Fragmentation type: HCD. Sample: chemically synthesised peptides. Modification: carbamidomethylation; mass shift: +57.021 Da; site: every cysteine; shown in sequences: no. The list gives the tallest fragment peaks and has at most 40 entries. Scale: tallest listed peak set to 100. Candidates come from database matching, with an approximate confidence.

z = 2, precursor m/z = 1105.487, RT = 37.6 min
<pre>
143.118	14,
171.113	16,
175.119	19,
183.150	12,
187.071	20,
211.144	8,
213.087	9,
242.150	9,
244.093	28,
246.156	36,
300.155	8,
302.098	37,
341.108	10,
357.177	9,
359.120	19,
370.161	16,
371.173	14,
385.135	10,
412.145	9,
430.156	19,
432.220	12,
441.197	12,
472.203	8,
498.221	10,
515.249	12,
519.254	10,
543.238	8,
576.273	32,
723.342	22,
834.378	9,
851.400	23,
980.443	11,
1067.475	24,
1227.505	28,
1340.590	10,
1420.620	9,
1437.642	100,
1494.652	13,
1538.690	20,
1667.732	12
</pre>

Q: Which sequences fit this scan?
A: ADDAGLETPLCSEQFGSGEAR
Confidence: 98%

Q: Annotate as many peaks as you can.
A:
ion	m/z
internal GL-CO	143.118
internal GL	171.113
y1	175.119
internal PL-CO	183.150
b2	187.071
internal PL	211.144
internal AGL	242.150
internal DAG	244.093
y2	246.156
internal GLE	300.155
b3	302.098
internal DAGL	357.177
internal DDAG	359.120
internal PLC	371.173
b5-H2O	412.145
b5	430.156
y4	432.220
a6	515.249
y5	519.254
b6	543.238
y6	576.273
y7	723.342
y8	851.400
y9	980.443
y10	1067.475
y11	1227.505
y12	1340.590
y13-NH3	1420.620
y13	1437.642
y14	1538.690
y15	1667.732

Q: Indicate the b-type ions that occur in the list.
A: b2, b3, b5 and b6.